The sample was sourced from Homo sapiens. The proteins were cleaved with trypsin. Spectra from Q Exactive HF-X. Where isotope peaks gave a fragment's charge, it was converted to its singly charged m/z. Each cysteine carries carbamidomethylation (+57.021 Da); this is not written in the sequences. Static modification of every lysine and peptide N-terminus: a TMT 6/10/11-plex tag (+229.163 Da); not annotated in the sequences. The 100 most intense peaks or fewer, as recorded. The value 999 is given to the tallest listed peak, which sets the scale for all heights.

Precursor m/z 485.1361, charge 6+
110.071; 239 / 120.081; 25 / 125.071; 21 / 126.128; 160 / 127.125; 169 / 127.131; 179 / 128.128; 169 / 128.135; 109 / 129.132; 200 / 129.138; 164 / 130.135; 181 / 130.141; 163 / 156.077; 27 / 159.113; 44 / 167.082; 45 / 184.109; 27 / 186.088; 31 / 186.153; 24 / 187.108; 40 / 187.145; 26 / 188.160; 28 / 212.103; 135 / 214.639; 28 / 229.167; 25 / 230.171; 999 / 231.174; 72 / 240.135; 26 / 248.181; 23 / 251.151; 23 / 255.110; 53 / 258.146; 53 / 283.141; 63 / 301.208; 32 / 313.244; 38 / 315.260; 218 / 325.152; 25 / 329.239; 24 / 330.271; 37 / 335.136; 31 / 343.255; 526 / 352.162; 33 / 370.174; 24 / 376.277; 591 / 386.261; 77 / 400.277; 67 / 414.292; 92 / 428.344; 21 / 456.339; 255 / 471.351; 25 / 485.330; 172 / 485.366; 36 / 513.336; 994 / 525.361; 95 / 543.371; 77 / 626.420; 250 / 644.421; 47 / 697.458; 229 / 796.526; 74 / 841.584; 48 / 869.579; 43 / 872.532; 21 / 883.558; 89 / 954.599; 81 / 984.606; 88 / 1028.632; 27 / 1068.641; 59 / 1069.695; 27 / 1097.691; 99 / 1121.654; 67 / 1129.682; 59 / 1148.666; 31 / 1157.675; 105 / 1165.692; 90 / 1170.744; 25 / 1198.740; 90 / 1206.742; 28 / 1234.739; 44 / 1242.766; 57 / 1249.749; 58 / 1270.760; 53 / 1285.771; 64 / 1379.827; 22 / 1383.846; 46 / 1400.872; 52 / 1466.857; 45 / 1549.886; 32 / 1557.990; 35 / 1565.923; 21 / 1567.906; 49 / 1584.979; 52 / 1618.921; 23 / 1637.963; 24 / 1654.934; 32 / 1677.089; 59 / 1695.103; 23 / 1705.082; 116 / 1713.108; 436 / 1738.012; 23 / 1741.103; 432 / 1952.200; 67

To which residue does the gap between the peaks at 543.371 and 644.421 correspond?
Delta = 101.050; match: threonine (T) (residue mass 101.048).

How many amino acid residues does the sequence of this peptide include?
It contains 20 residues.

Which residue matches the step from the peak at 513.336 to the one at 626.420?
A residue mass of 113.084, that of leucine or isoleucine (L/I), matches the observed gap of 113.084.

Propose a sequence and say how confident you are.
1) ILSTIDRELLKPNASVALHK, probability 0.99

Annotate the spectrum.
* 230.171 = tag ion
* 513.336 = y2
* 376.277 = y1
* 343.255 = b1
* 1713.108 = a11
* 1741.103 = b11
* 456.339 = b2
* 626.420 = y3
* 110.071 = immonium H
* 697.458 = y4
* 315.260 = a1
* 129.132 = tag reporter
* 130.135 = tag reporter
* 127.131 = tag reporter
* 127.125 = tag reporter
* 128.128 = tag reporter
* 129.138 = tag reporter
* 130.141 = tag reporter
* 126.128 = tag reporter
* 212.103 = internal PN
* 128.135 = tag reporter
* 1157.675 = b8
* 525.361 = b3-H2O
* 1165.692 = y9
* 883.558 = y6
* 954.599 = y7
* 543.371 = b3
* 796.526 = y5
* 231.174 = tag ion 13C
* 1952.200 = b13
* 283.141 = internal PNA
* 1129.682 = a8
* 1068.641 = y8
* 1242.766 = a9
* 1270.760 = b9
* 258.146 = internal ASV
* 644.421 = b4
* 1383.846 = b10
* 159.113 = internal SV-CO
* 187.108 = internal SV
* 186.088 = internal NA
* 1148.666 = y9-NH3
* 184.109 = internal PN-CO
* 1028.632 = b7
* 240.135 = internal ASV-H2O
* 471.351 = internal LK
* 370.174 = internal PNAS
* 251.151 = internal LH
* 428.344 = a2
* 872.532 = b6